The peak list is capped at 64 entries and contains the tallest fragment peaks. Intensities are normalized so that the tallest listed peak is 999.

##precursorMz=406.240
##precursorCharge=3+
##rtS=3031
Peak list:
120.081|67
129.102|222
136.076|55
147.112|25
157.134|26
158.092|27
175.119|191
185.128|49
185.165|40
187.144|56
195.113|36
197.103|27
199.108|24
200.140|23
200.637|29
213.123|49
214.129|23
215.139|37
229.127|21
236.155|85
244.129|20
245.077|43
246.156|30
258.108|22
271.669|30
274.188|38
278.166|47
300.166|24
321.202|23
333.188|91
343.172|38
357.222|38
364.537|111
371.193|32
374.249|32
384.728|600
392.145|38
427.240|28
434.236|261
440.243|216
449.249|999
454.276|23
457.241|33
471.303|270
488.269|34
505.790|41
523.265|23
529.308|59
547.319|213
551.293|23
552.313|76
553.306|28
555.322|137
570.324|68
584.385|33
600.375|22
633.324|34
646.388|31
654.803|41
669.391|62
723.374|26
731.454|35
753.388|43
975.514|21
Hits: {"IKDEFLPAKR": "very strong, 98%"}
Mods: none
Chemical formula: C56H93N15O15
Calculated mass: 1215.6976 Da
Matched intensity: 18%
Backbone bonds with an ion: 7 of 9
Protein's organism: Enterocloster hominis
Precursor neutral mass: 1215.698 Da
Order not shown by the fragments: D3-E4, A8-K9
Fragment ions: [(120.081, "F immonium"), (158.092, "y1-NH3"), (175.119, "y1"), (236.155, "y4++"), (357.222, "y3-NH3"), (374.249, "y3"), (454.276, "y4-NH3"), (471.303, "y4"), (488.269, "y8++"), (552.313, "y9++"), (584.385, "y5"), (633.324, "b5"), (731.454, "y6"), (975.514, "y8")]
Another precursor seems to contribute: AKQELVLTSAR/3 at m/z 405.91, with b2 200.140, y2 246.156, y3 333.188, y4 434.236, b4 457.241, y5 547.319, b5 570.324, y6 646.388, b6 669.391

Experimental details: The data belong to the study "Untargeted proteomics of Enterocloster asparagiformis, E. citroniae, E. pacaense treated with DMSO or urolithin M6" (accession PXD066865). Recorded for this sample: material: cell lysate; treatment: vehicle (DMSO); time: 4 h. Proteolysis: trypsin. These spectra were measured on Orbitrap Fusion.